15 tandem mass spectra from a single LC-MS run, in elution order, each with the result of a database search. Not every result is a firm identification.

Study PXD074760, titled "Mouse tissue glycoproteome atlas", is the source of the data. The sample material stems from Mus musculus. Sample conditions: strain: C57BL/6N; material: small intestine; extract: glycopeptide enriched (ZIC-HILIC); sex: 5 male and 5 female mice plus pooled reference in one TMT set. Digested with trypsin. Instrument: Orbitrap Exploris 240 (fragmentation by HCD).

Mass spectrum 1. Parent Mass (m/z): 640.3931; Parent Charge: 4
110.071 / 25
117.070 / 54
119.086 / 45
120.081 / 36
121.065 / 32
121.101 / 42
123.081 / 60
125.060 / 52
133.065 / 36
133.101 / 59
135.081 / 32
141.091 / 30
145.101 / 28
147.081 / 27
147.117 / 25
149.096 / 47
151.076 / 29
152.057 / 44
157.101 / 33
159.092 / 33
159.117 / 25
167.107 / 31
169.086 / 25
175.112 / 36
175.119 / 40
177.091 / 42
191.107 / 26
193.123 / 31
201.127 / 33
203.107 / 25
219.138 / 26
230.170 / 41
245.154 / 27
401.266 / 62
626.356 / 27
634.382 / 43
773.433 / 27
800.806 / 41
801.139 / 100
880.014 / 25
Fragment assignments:
159.09,immonium W
175.12,y1
230.17,tag ion
401.27,b3++
634.38,b11+++
773.43,y6
Leading candidate: [TMT6plex]-VK[TMT6plex]DLTVQK[TMT6plex]ADDVVWVR [strong, 90%]
Modifications: a TMT 6/10/11-plex tag on the N-terminus, a TMT 6/10/11-plex tag on K2 and a TMT 6/10/11-plex tag on K8
Monoisotopic mass: 2557.5200 Da
Order not shown by the fragments: V1-D3, L4-D10, V12-V15

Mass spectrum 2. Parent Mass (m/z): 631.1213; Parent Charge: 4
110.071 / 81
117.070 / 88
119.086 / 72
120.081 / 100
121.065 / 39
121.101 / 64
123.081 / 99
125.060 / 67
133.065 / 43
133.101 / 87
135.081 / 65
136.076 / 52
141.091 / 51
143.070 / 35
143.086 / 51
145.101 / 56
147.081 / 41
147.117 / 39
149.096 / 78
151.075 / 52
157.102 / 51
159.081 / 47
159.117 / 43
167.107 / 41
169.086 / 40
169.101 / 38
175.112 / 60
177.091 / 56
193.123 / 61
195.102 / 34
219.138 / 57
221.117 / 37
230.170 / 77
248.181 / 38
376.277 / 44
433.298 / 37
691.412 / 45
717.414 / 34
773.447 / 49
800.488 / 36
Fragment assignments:
110.07,immonium H
120.08,immonium F
136.08,immonium Y
230.17,tag ion
691.41,y10++
717.41,b5
773.45,y7
800.49,b6-CH4SO
Leading candidate: [TMT6plex]-M[Oxidation]IGGLFIYNHK[TMT6plex]GEVLISR [weak, 60%]; else none of these [weak, 40%]

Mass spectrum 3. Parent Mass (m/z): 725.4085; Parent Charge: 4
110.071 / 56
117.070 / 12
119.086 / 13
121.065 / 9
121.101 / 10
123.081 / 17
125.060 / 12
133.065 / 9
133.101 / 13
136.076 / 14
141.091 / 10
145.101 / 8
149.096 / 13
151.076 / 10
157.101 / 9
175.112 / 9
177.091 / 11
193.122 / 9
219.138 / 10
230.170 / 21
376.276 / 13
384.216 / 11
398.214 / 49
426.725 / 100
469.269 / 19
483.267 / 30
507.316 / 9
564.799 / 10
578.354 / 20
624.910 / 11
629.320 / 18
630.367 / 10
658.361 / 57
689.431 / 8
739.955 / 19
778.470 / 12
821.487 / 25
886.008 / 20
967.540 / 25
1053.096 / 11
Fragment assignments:
110.07,immonium H
136.08,immonium Y
230.17,tag ion
376.28,y1
398.21,b5++
426.73,b6++
483.27,b7++
507.32,y2
564.80,b8++
578.35,y3
624.91,y7++
629.32,b9++
630.37,a4
658.36,b4
689.43,y8++
739.96,y9++
778.47,y5
821.49,y10++
886.01,y11++
967.54,y12++
Leading candidate: [TMT6plex]-ELGEHGLYEYTELK[TMT6plex]TVAMK[TMT6plex] [very strong, 99%]
Modifications: a TMT 6/10/11-plex tag on the N-terminus, a TMT 6/10/11-plex tag on K14 and a TMT 6/10/11-plex tag on K19
Monoisotopic mass: 2897.5817 Da
Order not shown by the fragments: E1-E4, L13-K14, T15-V16

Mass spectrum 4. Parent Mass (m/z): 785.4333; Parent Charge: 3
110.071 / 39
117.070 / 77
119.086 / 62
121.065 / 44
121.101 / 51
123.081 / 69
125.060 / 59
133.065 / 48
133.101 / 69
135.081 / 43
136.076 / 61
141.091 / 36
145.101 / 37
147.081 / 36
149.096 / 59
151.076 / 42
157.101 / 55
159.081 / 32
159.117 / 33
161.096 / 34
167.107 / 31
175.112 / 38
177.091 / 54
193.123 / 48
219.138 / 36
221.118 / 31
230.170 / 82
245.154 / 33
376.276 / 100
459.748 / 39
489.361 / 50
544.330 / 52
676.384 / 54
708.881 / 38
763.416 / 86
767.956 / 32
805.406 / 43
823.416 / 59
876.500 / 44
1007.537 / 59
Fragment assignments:
230.17,tag ion
376.28,y1
676.38,y4
763.42,y5
805.41,b7-H2O
823.42,b7
876.50,y6
1007.54,b9
Leading candidate: [TMT6plex]-GGSFSGTLAVSDGLLSGNEK[TMT6plex] [strong, 90%]
Modifications: a TMT 6/10/11-plex tag on the N-terminus and a TMT 6/10/11-plex tag on K20
Monoisotopic mass: 2353.2531 Da
Order not shown by the fragments: G1-T7, L8-A9, V10-L14, G17-E19

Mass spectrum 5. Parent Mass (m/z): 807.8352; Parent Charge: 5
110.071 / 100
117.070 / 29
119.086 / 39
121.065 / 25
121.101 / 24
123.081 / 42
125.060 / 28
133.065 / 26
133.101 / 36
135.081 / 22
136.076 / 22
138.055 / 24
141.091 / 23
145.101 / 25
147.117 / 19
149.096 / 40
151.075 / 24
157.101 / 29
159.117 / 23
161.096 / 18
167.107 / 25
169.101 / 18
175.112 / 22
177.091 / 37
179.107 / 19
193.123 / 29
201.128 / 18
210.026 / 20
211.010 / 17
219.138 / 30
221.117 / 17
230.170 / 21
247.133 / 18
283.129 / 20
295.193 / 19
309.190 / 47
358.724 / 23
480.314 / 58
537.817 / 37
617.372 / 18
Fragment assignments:
110.07,immonium H
136.08,immonium Y
230.17,tag ion
283.13,y2
309.19,b3++
358.72,b4++
480.31,b2
537.82,b8++
617.37,b3
Leading candidate: [TMT6plex]-LHHVSSLAWLDEHTLVTTSHDASVK[TMT6plex]EWTITY [weak, 60%]; else none of these [weak, 40%]

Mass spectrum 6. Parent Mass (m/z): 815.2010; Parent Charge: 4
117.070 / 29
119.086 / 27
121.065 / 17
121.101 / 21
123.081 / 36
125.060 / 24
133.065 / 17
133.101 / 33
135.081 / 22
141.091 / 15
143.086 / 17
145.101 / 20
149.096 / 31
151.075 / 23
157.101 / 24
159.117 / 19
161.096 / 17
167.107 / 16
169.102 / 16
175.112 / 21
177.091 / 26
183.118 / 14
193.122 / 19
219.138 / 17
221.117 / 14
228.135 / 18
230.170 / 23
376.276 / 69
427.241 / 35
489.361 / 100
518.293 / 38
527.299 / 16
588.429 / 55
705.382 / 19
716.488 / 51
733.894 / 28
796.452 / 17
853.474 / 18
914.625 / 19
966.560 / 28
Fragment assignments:
228.14,internal LN
230.17,tag ion
376.28,y1
427.24,b7++
489.36,y2
518.29,b9-H2O++
527.30,b9++
588.43,y3
705.38,b12++
716.49,y4
733.89,b13++
796.45,b6
853.47,b7
914.63,y6
966.56,b8
Leading candidate: [TMT6plex]-GHASTLGLSLNEGVTSESDC[Carbamidomethyl]VVVQVLK[TMT6plex] [strong, 90%]
Modifications: a TMT 6/10/11-plex tag on the N-terminus, carbamidomethylation on C20 and a TMT 6/10/11-plex tag on K27
Monoisotopic mass: 3256.7379 Da
Order not shown by the fragments: G1-L6, L10-E12, V14-V21

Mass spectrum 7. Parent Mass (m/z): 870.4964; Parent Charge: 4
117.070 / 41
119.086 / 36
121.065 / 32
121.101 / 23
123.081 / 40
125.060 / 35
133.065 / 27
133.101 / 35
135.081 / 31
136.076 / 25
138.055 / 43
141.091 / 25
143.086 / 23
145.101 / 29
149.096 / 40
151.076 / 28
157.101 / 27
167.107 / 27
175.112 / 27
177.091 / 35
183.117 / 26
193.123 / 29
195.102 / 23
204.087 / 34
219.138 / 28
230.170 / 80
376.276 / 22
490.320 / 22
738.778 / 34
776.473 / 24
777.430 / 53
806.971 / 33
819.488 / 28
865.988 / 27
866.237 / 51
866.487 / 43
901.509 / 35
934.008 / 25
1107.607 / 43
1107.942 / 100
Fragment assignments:
230.17,tag ion
376.28,y1
490.32,y2
738.78,b13+++
776.47,b14+++
777.43,y5
806.97,b10++
819.49,b15+++
865.99,precursor-H2O++++
866.24,precursor-NH3++++
866.49,precursor-NH3++++ isotope
901.51,b17+++
934.01,y12++
Leading candidate: [TMT6plex]-VNVVEQEK[TMT6plex]IDK[TMT6plex]LMIEMDGTENK[TMT6plex] [strong, 90%]
Modifications: a TMT 6/10/11-plex tag on the N-terminus, a TMT 6/10/11-plex tag on K8, a TMT 6/10/11-plex tag on K11 and a TMT 6/10/11-plex tag on K22
Monoisotopic mass: 3477.9234 Da
Order not shown by the fragments: V1-D10, K11-M13, M16-D17, G18-E20

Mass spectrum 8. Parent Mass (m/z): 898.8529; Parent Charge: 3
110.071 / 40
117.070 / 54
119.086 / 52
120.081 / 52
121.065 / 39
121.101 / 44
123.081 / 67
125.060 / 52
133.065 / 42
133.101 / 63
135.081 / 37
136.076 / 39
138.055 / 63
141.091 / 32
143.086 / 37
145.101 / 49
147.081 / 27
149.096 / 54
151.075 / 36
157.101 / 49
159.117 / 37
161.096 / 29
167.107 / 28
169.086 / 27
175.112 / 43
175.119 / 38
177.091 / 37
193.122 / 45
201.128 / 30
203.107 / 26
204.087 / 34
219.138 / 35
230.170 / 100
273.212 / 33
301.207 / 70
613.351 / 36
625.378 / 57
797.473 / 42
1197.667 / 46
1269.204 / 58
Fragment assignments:
120.08,immonium F
175.12,y1
230.17,tag ion
273.21,a1
301.21,b1
613.35,b4
625.38,y9++
797.47,b6
1197.67,y20++
Leading candidate: [TMT6plex]-APSQLALFSVSDK[TMT6plex]TGLVEFAR [strong, 90%]
Modifications: a TMT 6/10/11-plex tag on the N-terminus and a TMT 6/10/11-plex tag on K13
Monoisotopic mass: 2693.5158 Da
Order not shown by the fragments: P2-Q4, L5-A6, L7-D12, K13-A20

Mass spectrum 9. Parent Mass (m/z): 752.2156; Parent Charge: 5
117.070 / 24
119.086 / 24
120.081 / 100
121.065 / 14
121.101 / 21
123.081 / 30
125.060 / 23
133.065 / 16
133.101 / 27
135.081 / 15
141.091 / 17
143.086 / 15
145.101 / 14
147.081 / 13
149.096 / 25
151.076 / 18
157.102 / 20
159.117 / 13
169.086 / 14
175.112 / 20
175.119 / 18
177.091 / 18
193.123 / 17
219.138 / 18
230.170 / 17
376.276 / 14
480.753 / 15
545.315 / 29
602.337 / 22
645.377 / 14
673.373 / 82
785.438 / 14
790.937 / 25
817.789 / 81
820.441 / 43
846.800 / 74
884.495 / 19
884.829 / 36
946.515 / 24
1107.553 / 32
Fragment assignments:
120.08,immonium F
175.12,y1
230.17,tag ion
785.44,y19+++
790.94,y14++
817.79,y20+++
846.80,y21+++
884.50,y22+++
884.83,y22+++ isotope
946.52,y24+++
Leading candidate: [TMT6plex]-VTNGAFTGEISPGMIK[TMT6plex]DLGATWVVLGHSERR [weak, 60%]; else none of these [weak, 40%]

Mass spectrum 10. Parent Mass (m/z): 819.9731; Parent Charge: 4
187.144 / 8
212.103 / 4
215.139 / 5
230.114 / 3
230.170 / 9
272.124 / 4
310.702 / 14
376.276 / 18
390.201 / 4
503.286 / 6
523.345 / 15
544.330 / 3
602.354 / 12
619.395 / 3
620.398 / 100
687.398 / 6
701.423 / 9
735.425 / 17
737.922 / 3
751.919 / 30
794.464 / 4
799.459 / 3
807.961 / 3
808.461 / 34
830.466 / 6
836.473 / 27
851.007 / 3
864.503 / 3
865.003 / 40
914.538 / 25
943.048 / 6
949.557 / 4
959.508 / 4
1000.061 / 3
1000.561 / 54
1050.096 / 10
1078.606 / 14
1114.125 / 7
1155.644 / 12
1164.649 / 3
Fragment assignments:
187.14,internal TI-CO
212.10,internal GAT-H2O
215.14,internal TI
230.11,internal GAT
230.17,tag ion
272.12,internal VGD
310.70,y3++
376.28,y1
390.20,b1
503.29,b2
523.35,y2
544.33,internal EGK[TMT6plex]
602.35,b3
620.40,y3
687.40,b8++
701.42,b4
735.43,y4
751.92,b9++
799.46,b10-H2O++
808.46,b10++
830.47,b5
836.47,y5
865.00,b11++
914.54,b12++
943.05,b13++
949.56,y6
959.51,b6
1000.56,b14++
1050.10,b15++
1078.61,b16++
1114.13,b17++
1155.64,b18-H2O++
1164.65,b18++
Leading candidate: [TMT6plex]-C[Carbamidomethyl]IVVEEGK[TMT6plex]EILVGDVGATITDPFK[TMT6plex] [very strong, 99%]
Modifications: a TMT 6/10/11-plex tag on the N-terminus, carbamidomethylation on C1, a TMT 6/10/11-plex tag on K8 and a TMT 6/10/11-plex tag on K24
Monoisotopic mass: 3275.8296 Da
Order not shown by the fragments: G7-K8

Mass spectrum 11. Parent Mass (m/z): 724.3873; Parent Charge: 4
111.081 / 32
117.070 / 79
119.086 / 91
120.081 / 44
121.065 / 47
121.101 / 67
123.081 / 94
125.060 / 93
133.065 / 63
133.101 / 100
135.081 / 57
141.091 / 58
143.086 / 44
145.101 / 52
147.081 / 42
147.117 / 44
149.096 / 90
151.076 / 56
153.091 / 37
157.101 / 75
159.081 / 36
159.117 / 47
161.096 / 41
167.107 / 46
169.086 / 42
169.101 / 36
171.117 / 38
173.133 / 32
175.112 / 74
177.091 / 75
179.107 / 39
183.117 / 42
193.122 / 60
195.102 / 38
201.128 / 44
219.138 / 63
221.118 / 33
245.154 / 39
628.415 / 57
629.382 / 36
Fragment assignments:
120.08,immonium F
628.42,y6
629.38,b4
Leading candidate: [TMT6plex]-VTAQSTNSEETIEGEFNTVLLAVGR [weak, 60%]; else none of these [weak, 40%]

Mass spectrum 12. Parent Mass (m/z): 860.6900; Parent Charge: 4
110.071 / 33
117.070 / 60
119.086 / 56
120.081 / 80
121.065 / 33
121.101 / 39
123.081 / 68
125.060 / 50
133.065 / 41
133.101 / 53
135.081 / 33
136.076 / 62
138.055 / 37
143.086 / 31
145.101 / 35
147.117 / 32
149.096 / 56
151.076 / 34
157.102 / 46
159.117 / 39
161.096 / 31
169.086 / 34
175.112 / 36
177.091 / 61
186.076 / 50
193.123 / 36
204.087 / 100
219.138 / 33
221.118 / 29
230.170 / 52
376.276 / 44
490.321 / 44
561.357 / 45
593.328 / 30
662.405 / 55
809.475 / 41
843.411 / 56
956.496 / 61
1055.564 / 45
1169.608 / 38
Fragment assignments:
120.08,immonium F
136.08,immonium Y
230.17,tag ion
376.28,y1
490.32,y2
561.36,y3
662.41,y4
809.48,y5
843.41,b5
956.50,b6
1055.56,b7
1169.61,b8
Leading candidate: [TMT6plex]-FYTDSIVNPTGFAGFSC[Carbamidomethyl]SSYSLFTANK[TMT6plex] [strong, 90%]
Modifications: a TMT 6/10/11-plex tag on the N-terminus, carbamidomethylation on C17 and a TMT 6/10/11-plex tag on K27
Monoisotopic mass: 3438.6848 Da
Order not shown by the fragments: F1-S5, P9-L22

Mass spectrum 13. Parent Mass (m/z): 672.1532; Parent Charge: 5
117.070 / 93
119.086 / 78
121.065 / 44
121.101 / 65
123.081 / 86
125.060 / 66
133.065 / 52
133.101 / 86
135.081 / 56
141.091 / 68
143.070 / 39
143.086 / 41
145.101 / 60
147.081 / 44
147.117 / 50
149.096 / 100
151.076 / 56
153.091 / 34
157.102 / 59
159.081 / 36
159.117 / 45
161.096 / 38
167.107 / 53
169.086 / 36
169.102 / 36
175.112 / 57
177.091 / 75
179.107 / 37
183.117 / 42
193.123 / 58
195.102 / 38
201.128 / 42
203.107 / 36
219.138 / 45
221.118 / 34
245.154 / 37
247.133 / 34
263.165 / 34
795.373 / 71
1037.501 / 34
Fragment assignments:
795.37,b5
1037.50,b7
Leading candidate: [TMT6plex]-TEYGDLEVC[Carbamidomethyl]IEVVDSVQEAIDHIHK[TMT6plex] [weak, 60%]; else none of these [weak, 40%]

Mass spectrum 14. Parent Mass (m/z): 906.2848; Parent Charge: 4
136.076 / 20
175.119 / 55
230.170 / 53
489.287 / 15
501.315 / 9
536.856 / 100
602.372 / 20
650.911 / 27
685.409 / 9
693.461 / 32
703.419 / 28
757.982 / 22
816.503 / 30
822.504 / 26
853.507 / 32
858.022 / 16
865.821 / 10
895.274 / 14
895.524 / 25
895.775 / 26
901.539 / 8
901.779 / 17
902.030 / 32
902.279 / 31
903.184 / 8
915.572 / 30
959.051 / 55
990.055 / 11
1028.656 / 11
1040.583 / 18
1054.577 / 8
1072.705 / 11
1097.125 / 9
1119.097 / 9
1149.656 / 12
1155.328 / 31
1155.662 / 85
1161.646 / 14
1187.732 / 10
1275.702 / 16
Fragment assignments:
136.08,immonium Y
175.12,y1
230.17,tag ion
489.29,b3
501.32,y4
536.86,y7++
602.37,b4
650.91,y9++
685.41,b5-H2O
693.46,b9++
703.42,b5
757.98,b10++
816.50,b6
822.50,b11++
853.51,y12++
858.02,b12++
901.54,b13++
901.78,precursor-H2O++++
902.03,precursor-NH3++++
902.28,precursor-NH3++++ isotope
903.18,y19+++
915.57,b7
959.05,b14++
990.06,y15++
1028.66,b8
1040.58,b15++
1054.58,y16++
1072.71,y7
1097.13,b16++
1119.10,y17++
1161.65,b17++
1187.73,y8
1275.70,b19++
Leading candidate: [TMT6plex]-GTTITLVLK[TMT6plex]EEASDYLELDTIK[TMT6plex]NLVR [very strong, 99%]
Modifications: a TMT 6/10/11-plex tag on the N-terminus, a TMT 6/10/11-plex tag on K9 and a TMT 6/10/11-plex tag on K22
Monoisotopic mass: 3621.0849 Da
Order not shown by the fragments: G1-T3, T20-K22, N23-V25

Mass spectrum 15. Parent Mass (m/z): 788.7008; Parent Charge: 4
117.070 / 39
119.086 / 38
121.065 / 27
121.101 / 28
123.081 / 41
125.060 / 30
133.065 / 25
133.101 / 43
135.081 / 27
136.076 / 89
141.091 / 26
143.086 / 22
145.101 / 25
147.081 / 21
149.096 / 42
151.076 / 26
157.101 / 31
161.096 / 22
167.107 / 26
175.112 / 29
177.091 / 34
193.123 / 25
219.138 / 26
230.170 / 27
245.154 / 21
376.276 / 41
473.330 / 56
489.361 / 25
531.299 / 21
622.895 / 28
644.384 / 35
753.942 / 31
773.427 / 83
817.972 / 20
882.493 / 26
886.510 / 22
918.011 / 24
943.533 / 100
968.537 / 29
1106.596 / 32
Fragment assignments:
230.17,tag ion
376.28,y1
489.36,y2
Leading candidate: [TMT6plex]-GASIAHC[Carbamidomethyl]PNSNLSLSSGLLNVLEVLK[TMT6plex] [weak, 60%]; else none of these [weak, 40%]
Likely also present: [TMT6plex]-ETAIELGYLTAEQFDEWVK[TMT6plex]PK[TMT6plex] (4+, m/z 789.45): y2 473.33, b3 531.30, b4 644.38, b5 773.43, b6 886.51, b7 943.53, b8 1106.60